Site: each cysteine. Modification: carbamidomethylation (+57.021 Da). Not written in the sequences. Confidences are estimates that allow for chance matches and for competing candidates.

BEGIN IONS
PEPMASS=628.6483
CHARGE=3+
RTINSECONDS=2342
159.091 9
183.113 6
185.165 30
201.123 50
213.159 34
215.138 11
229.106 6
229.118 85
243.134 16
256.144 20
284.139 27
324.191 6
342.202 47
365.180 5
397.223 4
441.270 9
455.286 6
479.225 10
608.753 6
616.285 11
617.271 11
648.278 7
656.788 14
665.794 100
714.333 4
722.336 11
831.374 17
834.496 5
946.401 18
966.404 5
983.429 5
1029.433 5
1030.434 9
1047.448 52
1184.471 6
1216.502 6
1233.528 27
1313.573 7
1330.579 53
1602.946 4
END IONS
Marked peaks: y2 at 365.180, y3 at 479.225, y4 at 616.285, y6 at 831.374, y7 at 946.401, y8 at 1047.448, y9 at 1233.528, y9 2+ at 617.271, y10 at 1330.579, y10 2+ at 665.794, y11 2+ at 722.336, b2 at 229.118, b3 at 342.202, b4 at 441.270, y8-H2O at 1029.433, y9-NH3 at 1216.502, y9-NH3 2+ at 608.753, y10-H2O 2+ at 656.788, b3-H2O at 324.191, a2 at 201.123, LV-CO internal at 185.165, LV internal at 213.159, EL-CO internal at 215.138, EL internal at 243.134, PW-CO internal at 256.144, PW internal at 284.139, LPW internal at 397.223, ELVL internal at 455.286, immonium W at 159.091
Assignment: VELVLPWTDNTHNW(diox)K 45% / VEIVLPWTDNTHNW(diox)K 45%
Measured neutral mass: 1882.923 Da

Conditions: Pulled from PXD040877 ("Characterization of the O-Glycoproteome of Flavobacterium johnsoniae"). The sample was prepared from Flavobacterium johnsoniae UW101. Recorded for this sample: strain: UW101; extract: SDS-PAGE gel bands, trypsin digest. Proteolysis: trypsin. Spectra were acquired on Orbitrap Fusion Lumos.